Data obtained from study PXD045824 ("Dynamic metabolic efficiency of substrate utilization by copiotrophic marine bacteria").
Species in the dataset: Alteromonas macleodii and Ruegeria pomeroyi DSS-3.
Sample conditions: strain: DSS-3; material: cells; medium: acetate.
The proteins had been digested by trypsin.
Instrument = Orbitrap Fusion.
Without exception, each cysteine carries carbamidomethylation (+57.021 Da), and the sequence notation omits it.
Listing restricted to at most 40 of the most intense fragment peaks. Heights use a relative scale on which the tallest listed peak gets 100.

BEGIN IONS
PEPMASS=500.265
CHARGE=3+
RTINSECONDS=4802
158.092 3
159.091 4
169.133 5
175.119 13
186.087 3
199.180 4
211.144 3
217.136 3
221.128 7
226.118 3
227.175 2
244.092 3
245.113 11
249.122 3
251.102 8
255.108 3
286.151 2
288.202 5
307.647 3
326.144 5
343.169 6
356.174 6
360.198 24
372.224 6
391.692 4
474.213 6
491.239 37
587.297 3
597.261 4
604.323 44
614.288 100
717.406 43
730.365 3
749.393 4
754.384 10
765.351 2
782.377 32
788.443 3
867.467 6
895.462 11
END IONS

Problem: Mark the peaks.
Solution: 175.12 is y1 +R, 360.20 is y3 +GQ, 491.24 is y4 +M, 604.32 is y5 +L, 717.41 is y6 +I, 788.44 is y7 +A, 614.29 is b5, 307.65 is b5(2+), 356.17 is b6(2+) +P, 782.38 is b7 +A, 391.69 is b7(2+), 895.46 is b8 +I, 158.09 is y1-NH3, 286.15 is y2-NH3, 343.17 is y3-NH3, 474.21 is y4-NH3, 587.30 is y5-NH3, 255.11 is b2-NH3, 597.26 is b5-NH3, 765.35 is b7-NH3, 754.38 is a7, 867.47 is a8, 186.09 is int(GQ), 199.18 is int(IL-CO), 227.18 is int(IL)

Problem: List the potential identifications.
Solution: DRLDNPAILMGQR
ID confidence: secure